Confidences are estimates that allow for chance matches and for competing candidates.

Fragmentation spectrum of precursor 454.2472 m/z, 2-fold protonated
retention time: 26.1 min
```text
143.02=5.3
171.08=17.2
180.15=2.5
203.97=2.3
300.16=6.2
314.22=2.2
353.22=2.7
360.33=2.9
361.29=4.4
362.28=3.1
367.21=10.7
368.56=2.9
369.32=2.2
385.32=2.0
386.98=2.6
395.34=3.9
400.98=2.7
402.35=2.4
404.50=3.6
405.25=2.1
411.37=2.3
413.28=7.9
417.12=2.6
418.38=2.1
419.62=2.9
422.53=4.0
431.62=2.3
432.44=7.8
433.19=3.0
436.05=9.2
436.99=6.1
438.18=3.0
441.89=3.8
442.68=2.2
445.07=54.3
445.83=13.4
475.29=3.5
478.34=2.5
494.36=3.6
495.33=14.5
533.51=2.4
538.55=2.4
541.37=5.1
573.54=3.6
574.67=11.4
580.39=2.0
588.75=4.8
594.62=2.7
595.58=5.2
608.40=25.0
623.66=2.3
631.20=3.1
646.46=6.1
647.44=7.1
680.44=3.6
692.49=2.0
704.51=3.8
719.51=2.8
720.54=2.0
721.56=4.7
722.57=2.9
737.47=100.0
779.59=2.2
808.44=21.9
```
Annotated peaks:
m/z 367.21: y3+
m/z 495.33: y4+
m/z 608.40: y5+
m/z 737.47: y6+
m/z 808.44: y7+
m/z 171.08: b2+
m/z 300.16: b3+
m/z 413.28: b4+
m/z 541.37: b5+
m/z 704.51: b6+
m/z 719.51: y6-H2O+
m/z 395.34: b4-H2O+
m/z 385.32: a4+
m/z 445.07: p-H2O++
Sequence: VAELQYGK (possible, 50%); alternatively VAEIQYGK (possible, 50%)
The sequence fits with Ile and with Leu.

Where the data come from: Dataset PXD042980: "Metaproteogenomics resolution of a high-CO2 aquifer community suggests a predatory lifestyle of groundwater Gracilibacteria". Sample details: organism: groundwater microbial community; material: filtered groundwater biomass; setting: high-CO2 cold-water geyser groundwater; extract: SDS protein extract, in-gel tryptic digest. Proteins were cut into peptides with trypsin. How were the spectra acquired? On LTQ Orbitrap Elite, using CID. Fragment masses are of low resolution, good to about 0.5 m/z.